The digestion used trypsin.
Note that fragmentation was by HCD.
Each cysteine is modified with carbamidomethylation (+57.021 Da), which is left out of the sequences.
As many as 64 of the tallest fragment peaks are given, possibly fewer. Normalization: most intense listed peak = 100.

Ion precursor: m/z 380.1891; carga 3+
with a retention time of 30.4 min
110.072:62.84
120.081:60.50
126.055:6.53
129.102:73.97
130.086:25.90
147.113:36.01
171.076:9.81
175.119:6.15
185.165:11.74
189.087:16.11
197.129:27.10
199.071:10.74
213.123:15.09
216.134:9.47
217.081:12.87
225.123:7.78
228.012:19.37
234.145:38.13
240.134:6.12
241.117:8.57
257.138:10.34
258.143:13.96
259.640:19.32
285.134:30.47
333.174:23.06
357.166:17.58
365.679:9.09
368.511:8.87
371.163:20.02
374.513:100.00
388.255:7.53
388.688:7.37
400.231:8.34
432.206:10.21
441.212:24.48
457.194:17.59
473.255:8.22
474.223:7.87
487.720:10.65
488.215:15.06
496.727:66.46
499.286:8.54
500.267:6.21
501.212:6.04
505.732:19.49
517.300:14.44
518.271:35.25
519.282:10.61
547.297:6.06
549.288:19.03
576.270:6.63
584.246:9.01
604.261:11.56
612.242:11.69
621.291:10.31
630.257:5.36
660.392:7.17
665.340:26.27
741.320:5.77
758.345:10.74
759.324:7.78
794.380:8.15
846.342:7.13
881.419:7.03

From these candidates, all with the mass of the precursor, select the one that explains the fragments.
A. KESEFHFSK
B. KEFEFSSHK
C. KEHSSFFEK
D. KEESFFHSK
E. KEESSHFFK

A, i.e. KESEFHFSK. Ion matches (b and y): 15 for A, 6 for B, 8 for C, 13 for D and 9 for E.

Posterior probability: 99%
Identified fragments:
110.07,imm. H
120.08,imm. F
129.10,y1-H2O
130.09,y1-NH3
147.11,y1
189.09,ES-CO internal
199.07,ES-H2O internal
216.13,y2-H2O
217.08,ES internal
234.15,y2
240.13,b2-H2O
241.12,b2-NH3
257.14,FH-CO internal
258.14,b2
259.64,y4²⁺
285.13,FH internal
333.17,y5²⁺
371.16,b6-NH3²⁺
374.51,precursor-NH3³⁺
388.69,y6-H2O²⁺
432.21,y7-H2O²⁺
441.21,y7²⁺
457.19,b4-NH3
474.22,b4
487.72,b8-H2O²⁺
488.22,b8-NH3²⁺
496.73,b8²⁺
501.21,SEFH internal
505.73,y8²⁺
518.27,y4
604.26,b5-NH3
621.29,b5
665.34,y5
741.32,b6-NH3
758.35,b6
794.38,y6
881.42,y7